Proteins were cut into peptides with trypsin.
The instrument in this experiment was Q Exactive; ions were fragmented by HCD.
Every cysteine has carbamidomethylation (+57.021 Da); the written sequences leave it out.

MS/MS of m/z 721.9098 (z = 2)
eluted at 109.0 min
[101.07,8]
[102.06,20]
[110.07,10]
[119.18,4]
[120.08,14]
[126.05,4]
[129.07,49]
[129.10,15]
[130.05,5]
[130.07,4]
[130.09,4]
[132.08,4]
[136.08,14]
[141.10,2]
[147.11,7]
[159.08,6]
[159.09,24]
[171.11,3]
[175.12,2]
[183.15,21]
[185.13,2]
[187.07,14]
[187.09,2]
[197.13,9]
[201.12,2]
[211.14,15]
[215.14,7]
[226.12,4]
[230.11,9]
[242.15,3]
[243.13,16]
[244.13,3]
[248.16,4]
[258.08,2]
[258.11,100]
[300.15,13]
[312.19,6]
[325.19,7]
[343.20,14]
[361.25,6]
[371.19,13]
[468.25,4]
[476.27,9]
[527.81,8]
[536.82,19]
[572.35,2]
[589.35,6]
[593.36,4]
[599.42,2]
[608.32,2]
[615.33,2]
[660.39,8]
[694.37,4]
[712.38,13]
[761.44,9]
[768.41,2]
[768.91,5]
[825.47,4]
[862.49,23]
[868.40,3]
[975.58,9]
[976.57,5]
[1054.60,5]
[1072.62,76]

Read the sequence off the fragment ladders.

A neutral mass of 1441.805 Da follows from the precursor at m/z 721.9098 with charge 2+.

Reading from the C-terminal end, the y series starts at water plus a proton (19.018):
y1 147.11: +128.09 = K
y2 248.16: +101.05 = T
y3 361.25: +113.09 = L/I
y4 476.27: +115.02 = D
y5 589.35: +113.08 = L/I
y6 660.39: +71.04 = A
y7 761.44: +101.05 = T
y8 862.49: +101.05 = T
y9 975.58: +113.09 = L/I
y10 1072.62: +97.04 = P
Mass difference, last y ion to MH+: 370.19 = residues not identified by this step

b ions, from the N-terminus, starting at a proton (1.007):
b? 129.07: +128.06 = a gap, perhaps Q, or A + G
b? 258.11: +129.04 = E
b? 371.19: +113.08 = L/I
b? 468.25: +97.06 = P

Sequence with mass gaps: [128.06 Da]ELPLTTALDLTK. Each L may be isoleucine.

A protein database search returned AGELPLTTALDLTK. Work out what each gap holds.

128.06 Da is AG, whose residues add up to 128.059.
The peptide's calculated mass is 1441.803 Da.

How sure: confident, 99%
Ions assigned: 147.11 = y1 +K, 248.16 = y2 +T, 361.25 = y3 +L, 476.27 = y4 +D, 589.35 = y5 +L, 660.39 = y6 +A, 761.44 = y7 +T, 862.49 = y8 +T, 975.58 = y9 +L, 1072.62 = y10 +P, 536.82 = y10^2, 593.36 = y11^2 +L, 129.07 = b2 +AG, 258.11 = b3 +E, 371.19 = b4 +L, 468.25 = b5 +P, 129.10 = y1-18, 130.09 = y1-17, 1054.60 = y10-18, 527.81 = y10-18^2, 101.07 = a2, 230.11 = a3, 343.20 = a4, 159.08 = int GE-28, 183.15 = int LP-28, 185.13 = int AL, 187.07 = int GE, 197.13 = int LT-18, 211.14 = int LP, 215.14 = int LT, 243.13 = int EL, 300.15 = int GEL, 312.19 = int PLT, 102.06 = imm(E)